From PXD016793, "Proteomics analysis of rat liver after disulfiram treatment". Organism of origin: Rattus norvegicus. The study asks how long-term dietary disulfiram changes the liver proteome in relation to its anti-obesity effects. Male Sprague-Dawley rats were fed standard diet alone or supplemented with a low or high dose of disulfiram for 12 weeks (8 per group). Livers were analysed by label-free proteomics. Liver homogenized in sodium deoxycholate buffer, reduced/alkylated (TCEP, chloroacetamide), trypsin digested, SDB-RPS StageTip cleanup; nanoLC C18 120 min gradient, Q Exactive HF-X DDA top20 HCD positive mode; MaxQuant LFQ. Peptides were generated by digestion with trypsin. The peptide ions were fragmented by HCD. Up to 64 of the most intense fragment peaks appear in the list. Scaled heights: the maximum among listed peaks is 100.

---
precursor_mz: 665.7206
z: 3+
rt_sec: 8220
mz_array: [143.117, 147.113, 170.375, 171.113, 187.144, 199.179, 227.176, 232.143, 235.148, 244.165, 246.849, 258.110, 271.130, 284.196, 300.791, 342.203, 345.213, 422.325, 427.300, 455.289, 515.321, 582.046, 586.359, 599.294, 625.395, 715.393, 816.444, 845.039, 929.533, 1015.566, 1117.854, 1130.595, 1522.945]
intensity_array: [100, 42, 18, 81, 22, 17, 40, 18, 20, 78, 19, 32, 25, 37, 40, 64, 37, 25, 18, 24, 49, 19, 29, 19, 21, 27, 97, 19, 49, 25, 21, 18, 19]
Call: AVILDLLQEALTEAGLTPK
P(correct): 99%
Modifications: none; Elemental formula: C90H155N21O29; Calculated mass: 1994.1300 Da; Precursor error: +5.0 ppm; Bonds covered: 11 of 18; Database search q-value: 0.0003; Taxon: Rattus norvegicus
Annotated peaks: a2 (143.117) | y1 (147.113) | b2 (171.113) | internal IL-28 (199.179) | internal IL (227.176) | y2 (244.165) | internal QE (258.110) | b3 (284.196) | internal ILD (342.203) | y3 (345.213) | internal ILDL (455.289) | y5 (515.321) | y6 (586.359) | b6 (625.395) | y7 (715.393) | y8 (816.444) | y9 (929.533)